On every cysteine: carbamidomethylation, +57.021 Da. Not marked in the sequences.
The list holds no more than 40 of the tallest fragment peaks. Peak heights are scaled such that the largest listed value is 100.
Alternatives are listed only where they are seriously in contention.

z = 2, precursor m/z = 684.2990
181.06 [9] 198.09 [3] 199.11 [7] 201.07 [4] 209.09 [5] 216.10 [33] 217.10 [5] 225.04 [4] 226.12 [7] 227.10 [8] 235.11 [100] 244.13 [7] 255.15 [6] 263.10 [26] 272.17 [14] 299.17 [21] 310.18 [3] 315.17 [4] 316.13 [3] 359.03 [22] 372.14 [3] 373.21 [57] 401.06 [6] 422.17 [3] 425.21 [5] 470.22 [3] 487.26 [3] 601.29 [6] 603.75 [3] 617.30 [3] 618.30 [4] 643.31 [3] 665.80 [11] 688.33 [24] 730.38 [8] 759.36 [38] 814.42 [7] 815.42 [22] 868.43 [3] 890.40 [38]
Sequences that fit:
  DFSQMASNNPEK (almost certain)
Mods: none; Molecular formula: C56H86N16O22S; Calculated mass: 1366.5823 Da; Share of listed intensity explained: 65%; Backbone bonds with an ion: 7 of 11; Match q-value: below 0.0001; Protein: Arf-GAP with coiled-coil, ANK repeat and PH domain-containing protein 2 (ACAP2, Q15057); Location: 756-767; Residues whose order the peaks leave open: D1-F2, S3-Q4, P10-K12
Interpreted peaks: 198.09 = internal SQ-H2O; 199.11 = internal PE-CO; 209.09 = internal PE-H2O; 216.10 = internal SQ; 227.10 = internal PE; 235.11 = a2; 263.10 = b2; 316.13 = internal SNN; 373.21 = y3; 470.22 = y4-NH3; 487.26 = y4; 601.29 = y5; 688.33 = y6; 759.36 = y7; 890.40 = y8

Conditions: Species sampled: Homo sapiens. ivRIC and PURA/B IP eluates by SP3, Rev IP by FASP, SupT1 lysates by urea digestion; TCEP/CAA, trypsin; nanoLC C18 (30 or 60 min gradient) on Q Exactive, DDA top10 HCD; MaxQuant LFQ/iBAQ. Recorded for this sample: strain: SupT1; material: Flag immunoprecipitate from cell lysate. The proteins had been digested by trypsin. What were the spectra measured on? Q Exactive. Note that fragments of known charge are reported as if singly charged.